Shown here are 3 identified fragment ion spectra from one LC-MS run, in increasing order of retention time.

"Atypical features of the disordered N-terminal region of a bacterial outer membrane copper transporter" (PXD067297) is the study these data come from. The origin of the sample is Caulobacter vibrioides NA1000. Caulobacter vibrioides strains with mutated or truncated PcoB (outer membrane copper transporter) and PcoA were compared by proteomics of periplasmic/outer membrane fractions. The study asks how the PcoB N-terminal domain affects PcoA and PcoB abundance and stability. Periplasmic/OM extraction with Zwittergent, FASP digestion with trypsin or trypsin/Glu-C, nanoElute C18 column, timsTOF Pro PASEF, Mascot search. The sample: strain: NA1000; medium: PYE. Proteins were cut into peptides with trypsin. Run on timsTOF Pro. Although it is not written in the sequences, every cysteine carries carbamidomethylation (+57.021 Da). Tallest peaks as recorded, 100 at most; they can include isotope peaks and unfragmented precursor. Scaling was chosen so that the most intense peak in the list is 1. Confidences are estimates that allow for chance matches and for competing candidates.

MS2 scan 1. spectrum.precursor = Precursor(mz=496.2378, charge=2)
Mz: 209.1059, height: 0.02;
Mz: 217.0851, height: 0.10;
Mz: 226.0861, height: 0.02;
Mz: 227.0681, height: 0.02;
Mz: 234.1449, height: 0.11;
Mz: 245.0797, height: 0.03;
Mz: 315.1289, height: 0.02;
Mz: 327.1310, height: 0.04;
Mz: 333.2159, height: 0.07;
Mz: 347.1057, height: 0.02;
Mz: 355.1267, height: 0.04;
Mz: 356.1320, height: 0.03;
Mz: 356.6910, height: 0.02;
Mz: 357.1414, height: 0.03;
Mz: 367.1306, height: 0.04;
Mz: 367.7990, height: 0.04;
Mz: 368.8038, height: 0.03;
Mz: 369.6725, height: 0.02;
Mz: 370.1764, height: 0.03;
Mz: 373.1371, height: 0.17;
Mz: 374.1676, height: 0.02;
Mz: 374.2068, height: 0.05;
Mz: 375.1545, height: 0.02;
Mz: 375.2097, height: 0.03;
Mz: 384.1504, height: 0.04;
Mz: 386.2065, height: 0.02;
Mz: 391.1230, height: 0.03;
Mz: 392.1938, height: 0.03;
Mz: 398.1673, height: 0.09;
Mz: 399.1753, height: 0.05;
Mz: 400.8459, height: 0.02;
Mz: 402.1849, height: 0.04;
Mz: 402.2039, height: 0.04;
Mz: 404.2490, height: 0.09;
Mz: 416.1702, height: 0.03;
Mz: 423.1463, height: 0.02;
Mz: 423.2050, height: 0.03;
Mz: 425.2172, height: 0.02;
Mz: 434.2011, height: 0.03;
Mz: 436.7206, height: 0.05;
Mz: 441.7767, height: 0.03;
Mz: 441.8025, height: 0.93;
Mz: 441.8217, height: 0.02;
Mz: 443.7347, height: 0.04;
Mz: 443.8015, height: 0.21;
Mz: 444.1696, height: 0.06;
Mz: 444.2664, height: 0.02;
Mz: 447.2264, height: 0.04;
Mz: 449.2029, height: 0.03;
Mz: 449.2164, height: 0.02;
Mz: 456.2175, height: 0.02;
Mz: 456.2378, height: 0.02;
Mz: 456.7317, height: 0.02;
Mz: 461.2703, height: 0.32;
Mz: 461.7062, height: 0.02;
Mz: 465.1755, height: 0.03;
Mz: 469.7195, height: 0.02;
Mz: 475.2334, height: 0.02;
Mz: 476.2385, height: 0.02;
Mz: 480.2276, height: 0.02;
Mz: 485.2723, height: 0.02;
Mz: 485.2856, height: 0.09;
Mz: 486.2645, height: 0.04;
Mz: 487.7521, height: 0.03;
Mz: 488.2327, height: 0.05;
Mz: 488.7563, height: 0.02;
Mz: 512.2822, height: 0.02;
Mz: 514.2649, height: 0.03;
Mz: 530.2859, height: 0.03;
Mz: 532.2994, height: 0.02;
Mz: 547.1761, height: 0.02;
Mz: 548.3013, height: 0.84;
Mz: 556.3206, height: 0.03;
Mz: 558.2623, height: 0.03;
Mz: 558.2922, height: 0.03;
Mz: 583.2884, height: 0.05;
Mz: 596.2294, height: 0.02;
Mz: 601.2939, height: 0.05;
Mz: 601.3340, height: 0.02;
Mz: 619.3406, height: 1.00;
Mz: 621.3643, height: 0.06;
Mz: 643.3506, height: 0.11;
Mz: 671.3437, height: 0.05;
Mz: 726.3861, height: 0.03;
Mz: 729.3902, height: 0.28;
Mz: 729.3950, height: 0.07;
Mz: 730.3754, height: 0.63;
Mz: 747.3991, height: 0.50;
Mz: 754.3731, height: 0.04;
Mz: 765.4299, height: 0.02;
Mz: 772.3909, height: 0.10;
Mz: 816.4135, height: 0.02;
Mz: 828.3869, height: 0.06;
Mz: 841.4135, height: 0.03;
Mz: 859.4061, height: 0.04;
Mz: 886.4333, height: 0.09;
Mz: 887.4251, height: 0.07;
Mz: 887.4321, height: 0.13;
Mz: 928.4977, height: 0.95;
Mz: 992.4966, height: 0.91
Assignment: DEQASGAVSK [very high, 99%]
Mods: none | Formula: C39H66N12O18 | Matched intensity: 43% | Protein match: Pilus assembly protein CpaD (cpaD, A0A0H3CB87)
Assigned peaks:
y2: 234.1449
y3: 333.2159
y4: 404.2490
y5: 461.2703
y6: 548.3013
y7: 619.3406
y8: 747.3991
y8(2+): 374.2068
b2: 245.0797
b3: 373.1371
b4: 444.1696
y6-H2O: 530.2859
y7-H2O: 601.3340
y8-H2O: 729.3902
y8-NH3: 730.3754
y9-NH3: 859.4061
b2-H2O: 227.0681
b3-H2O: 355.1267
a2: 217.0851

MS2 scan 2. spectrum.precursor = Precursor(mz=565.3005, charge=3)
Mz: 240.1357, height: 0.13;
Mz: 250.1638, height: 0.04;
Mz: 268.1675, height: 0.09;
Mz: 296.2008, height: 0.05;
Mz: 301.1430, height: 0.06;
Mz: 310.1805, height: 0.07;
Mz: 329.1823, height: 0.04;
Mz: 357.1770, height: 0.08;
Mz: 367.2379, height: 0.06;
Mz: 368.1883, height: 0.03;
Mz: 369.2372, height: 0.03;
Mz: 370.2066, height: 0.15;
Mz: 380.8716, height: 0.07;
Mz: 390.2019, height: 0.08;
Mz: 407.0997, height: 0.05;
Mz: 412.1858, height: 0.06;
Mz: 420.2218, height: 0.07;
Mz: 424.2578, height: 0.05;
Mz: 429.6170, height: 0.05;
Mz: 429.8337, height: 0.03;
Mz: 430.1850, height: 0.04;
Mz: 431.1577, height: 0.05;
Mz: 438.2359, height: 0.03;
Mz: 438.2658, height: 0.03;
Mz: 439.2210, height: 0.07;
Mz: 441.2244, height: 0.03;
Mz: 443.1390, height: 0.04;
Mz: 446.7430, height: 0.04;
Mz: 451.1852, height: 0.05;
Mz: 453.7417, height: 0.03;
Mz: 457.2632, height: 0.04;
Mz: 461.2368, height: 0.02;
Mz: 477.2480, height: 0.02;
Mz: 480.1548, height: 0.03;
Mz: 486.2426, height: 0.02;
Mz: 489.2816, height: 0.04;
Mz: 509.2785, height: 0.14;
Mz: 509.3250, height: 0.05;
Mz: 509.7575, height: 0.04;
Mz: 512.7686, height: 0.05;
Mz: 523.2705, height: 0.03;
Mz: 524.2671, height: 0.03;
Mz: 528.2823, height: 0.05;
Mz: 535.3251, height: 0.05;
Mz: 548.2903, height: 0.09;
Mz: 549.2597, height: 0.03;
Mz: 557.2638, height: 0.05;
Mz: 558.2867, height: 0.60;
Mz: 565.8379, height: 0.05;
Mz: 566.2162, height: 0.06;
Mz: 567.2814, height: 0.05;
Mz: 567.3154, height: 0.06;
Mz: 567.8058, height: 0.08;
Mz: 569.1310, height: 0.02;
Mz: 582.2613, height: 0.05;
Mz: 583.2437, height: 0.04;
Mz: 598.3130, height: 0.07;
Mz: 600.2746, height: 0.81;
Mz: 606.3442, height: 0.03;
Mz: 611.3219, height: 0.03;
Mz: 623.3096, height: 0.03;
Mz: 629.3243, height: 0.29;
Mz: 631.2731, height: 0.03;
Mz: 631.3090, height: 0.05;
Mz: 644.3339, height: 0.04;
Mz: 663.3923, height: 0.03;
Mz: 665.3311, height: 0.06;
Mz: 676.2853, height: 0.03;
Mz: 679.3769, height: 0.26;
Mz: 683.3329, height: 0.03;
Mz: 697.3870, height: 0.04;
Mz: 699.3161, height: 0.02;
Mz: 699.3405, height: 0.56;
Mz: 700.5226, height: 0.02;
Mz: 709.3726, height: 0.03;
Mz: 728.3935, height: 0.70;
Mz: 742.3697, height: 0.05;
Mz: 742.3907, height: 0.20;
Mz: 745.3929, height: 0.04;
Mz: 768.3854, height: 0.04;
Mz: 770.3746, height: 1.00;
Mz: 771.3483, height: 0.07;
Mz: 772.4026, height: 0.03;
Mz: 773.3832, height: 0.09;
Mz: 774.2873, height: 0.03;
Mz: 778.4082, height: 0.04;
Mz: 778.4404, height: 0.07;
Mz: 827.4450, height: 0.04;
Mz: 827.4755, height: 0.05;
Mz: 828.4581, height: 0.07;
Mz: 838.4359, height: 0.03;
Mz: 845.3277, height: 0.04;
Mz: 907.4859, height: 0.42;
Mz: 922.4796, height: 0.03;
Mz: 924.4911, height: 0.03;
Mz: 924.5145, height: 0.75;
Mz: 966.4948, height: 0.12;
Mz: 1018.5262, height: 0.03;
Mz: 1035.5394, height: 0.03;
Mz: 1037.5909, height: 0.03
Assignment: RAAGEDVAPVVAPAAGDK [very high, 99%]
Mods: none | Formula: C72H120N22O25 | Matched intensity: 59% | Protein match: Poly(3-hydroxyalkanoate) polymerase (CCNA_01444, A0A0H3C9D4)
Assigned peaks:
y4: 390.2019
y5: 461.2368
y6: 558.2867
y7: 629.3243
y8: 728.3935
y10: 924.5145
b6: 600.2746
b7: 699.3405
b8: 770.3746
b10: 966.4948
y7-H2O: 611.3219
y10-NH3: 907.4859
y11-H2O(2+): 489.2816
b6-H2O: 582.2613
b6-NH3: 583.2437
b14-NH3(2+): 644.3339
internal APA: 240.1357
internal VAP: 268.1675
internal PAAGD: 412.1858
internal PVVAPA: 535.3251

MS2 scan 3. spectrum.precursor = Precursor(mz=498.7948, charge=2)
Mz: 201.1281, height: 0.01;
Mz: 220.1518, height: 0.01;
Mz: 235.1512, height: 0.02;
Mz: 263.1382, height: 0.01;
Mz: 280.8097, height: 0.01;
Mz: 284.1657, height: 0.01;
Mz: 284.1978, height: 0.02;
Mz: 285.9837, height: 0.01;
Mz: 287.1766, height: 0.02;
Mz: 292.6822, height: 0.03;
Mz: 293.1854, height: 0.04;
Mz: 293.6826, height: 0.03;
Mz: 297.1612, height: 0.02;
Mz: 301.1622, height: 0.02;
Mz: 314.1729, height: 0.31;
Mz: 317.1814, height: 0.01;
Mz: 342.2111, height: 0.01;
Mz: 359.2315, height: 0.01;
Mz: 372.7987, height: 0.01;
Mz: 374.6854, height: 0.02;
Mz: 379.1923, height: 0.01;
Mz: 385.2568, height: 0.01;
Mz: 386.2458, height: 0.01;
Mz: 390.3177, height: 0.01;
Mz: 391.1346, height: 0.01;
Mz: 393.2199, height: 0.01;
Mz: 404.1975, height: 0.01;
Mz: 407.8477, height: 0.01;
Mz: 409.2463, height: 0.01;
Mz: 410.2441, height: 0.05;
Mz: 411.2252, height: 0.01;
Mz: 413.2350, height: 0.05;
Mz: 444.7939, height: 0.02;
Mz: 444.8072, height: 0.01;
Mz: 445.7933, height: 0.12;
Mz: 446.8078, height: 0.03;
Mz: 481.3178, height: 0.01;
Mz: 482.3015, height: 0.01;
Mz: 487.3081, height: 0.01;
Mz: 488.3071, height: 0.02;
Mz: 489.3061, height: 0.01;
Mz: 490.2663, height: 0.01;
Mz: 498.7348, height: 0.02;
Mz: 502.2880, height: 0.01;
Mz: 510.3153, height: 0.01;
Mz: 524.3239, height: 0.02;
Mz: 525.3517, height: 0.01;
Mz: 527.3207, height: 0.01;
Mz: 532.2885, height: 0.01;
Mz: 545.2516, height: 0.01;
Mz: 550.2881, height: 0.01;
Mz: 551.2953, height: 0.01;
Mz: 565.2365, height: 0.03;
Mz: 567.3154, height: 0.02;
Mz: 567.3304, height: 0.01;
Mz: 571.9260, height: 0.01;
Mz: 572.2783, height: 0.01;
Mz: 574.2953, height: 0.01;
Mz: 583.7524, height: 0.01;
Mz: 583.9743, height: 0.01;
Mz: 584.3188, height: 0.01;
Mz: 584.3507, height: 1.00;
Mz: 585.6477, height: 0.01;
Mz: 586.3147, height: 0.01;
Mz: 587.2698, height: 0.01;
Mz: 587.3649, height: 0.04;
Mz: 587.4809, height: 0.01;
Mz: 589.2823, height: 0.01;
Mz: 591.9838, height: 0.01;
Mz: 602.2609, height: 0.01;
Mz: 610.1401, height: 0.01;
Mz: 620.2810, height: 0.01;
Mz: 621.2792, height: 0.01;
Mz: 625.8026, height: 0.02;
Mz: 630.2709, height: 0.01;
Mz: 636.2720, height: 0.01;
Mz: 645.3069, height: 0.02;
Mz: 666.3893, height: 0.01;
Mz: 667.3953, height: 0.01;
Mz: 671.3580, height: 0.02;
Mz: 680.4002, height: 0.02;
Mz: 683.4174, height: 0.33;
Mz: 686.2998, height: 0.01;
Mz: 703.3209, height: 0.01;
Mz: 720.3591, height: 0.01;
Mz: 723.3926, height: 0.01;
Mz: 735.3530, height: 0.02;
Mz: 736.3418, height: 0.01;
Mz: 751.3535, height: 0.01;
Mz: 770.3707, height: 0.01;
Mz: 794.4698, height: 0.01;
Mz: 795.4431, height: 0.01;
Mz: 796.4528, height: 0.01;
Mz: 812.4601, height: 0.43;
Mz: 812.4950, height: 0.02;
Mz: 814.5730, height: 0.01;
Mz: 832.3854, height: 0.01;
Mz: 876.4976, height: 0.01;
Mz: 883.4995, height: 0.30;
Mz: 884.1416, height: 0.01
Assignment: IAEVPQAIR [very high, 99%]
Mods: none | Formula: C44H77N13O13 | Matched intensity: 68% | Protein match: 2-oxoacid ferredoxin oxidoreductase Vor (vor, A0A0H3CCR2)
Assigned peaks:
y5: 584.3507
y5(2+): 292.6822
y6: 683.4174
y6(2+): 342.2111
y7: 812.4601
y8: 883.4995
b3: 314.1729
b4: 413.2350
y5-NH3: 567.3154
y5-NH3(2+): 284.1657
y6-NH3: 666.3893
y7-NH3: 795.4431
y7-NH3 iso1: 796.4528